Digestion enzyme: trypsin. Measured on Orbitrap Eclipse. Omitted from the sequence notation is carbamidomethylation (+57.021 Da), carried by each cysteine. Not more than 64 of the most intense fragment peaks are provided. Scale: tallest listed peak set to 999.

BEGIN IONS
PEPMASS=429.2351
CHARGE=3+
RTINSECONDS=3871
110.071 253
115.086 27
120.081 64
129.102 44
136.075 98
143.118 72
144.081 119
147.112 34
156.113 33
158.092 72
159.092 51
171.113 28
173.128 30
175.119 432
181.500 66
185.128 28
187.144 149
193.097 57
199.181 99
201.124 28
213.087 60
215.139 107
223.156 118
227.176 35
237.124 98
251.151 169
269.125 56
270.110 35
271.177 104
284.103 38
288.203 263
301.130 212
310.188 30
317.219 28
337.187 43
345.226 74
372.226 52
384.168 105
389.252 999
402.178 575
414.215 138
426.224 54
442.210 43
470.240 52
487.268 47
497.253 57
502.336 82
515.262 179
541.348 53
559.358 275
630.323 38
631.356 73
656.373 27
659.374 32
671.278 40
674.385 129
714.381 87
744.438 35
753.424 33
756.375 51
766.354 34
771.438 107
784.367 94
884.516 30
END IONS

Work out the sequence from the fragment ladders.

Given a precursor m/z of 429.2351 and a charge of 3+, the neutral mass equals 1284.683 Da.

Here is the y series, read from the C-terminus and starting from water plus a proton (19.018):
y1 175.119: +156.101 = R
y2 288.203: +113.084 = L/I
y3 389.252: +101.049 = T
y4 502.336: +113.084 = L/I
y5 559.358: +57.022 = G
y6 674.385: +115.027 = D
y7 771.438: +97.053 = P
y8 884.516: +113.078 = L/I
From the final y ion to the full peptide (MH+): 401.17 = unidentified residues

b fragments, read from the N-terminus, starting with one proton (1.007):
b? 402.178: +401.171 = unidentified residues
b? 515.262: +113.084 = L/I
b? 784.367: +269.105 = unidentified residues

Putting the steps together: (401.171 Da)LPDGLTLR. This is not a full sequence. Each L may be isoleucine.

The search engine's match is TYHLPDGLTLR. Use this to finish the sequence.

The gap of 401.171 is TYH, calculated 401.170.
Its calculated mass is 1284.683 Da, and the precursor gives 1284.683.

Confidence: 99%
Annotation:
H immonium: 110.071
Y immonium: 136.075
int GL-CO: 143.118
y1-NH3: 158.092
int GL: 171.113
y1: 175.119
int LT-CO: 187.144
int PD: 213.087
int LT: 215.139
int HL-CO: 223.156
a2: 237.124
int HL: 251.151
int PDG: 270.110
y2-NH3: 271.177
y2: 288.203
int YH: 301.130
y3-NH3: 372.226
b3-H2O: 384.168
y3: 389.252
b3: 402.178
int YHL: 414.215
a4: 487.268
b4-H2O: 497.253
y4: 502.336
b4: 515.262
y5-H2O: 541.348
y5: 559.358
y6-H2O: 656.373
y6: 674.385
y7-H2O: 753.424
b7-H2O: 766.354
y7: 771.438
b7: 784.367
y8: 884.516